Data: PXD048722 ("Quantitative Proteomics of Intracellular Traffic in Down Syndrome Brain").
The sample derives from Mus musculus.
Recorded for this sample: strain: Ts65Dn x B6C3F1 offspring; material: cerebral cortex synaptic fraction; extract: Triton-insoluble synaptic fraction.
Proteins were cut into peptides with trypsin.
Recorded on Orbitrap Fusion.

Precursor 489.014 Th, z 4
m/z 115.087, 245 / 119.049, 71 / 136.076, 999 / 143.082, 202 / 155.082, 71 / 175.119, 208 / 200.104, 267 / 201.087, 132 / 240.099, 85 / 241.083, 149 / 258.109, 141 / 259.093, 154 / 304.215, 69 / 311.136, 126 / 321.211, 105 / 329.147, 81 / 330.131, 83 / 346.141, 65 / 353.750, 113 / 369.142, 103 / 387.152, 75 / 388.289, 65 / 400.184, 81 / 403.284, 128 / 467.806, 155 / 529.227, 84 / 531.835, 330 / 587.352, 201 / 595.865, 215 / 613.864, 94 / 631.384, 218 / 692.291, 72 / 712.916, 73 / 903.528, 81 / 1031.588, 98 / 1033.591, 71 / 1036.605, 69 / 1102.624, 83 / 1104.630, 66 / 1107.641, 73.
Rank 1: AAGAEEYAQQEVVK[+304.2071]R (0.99)
Mods: a TMTpro tag on K14
Elemental formula: C78[13C]7H138N22[15N]2O28
Explained intensity: 79%
Backbone bonds with an ion: 12 of 14
Taxon: Mus musculus
Order taken from the database: A4-E5
Peaks accounted for: 115.087 -> a2; 136.076 -> Y immonium; 143.082 -> b2; 175.119 -> y1; 200.104 -> b3; 201.087 -> int. AE; 240.099 -> int. QE-H2O; 241.083 -> int. EE-H2O; 258.109 -> int. QE; 259.093 -> int. EE; 304.215 -> y2++; 329.147 -> int. AGAE; 330.131 -> int. AEE; 353.750 -> y3++; 387.152 -> int. GAEE; 400.184 -> b5; 403.284 -> y4++; 467.806 -> y5++; 529.227 -> b6; 531.835 -> y6++; 587.352 -> y7-NH3++; 595.865 -> y7++; 631.384 -> y8++; 692.291 -> b7; 712.916 -> y9++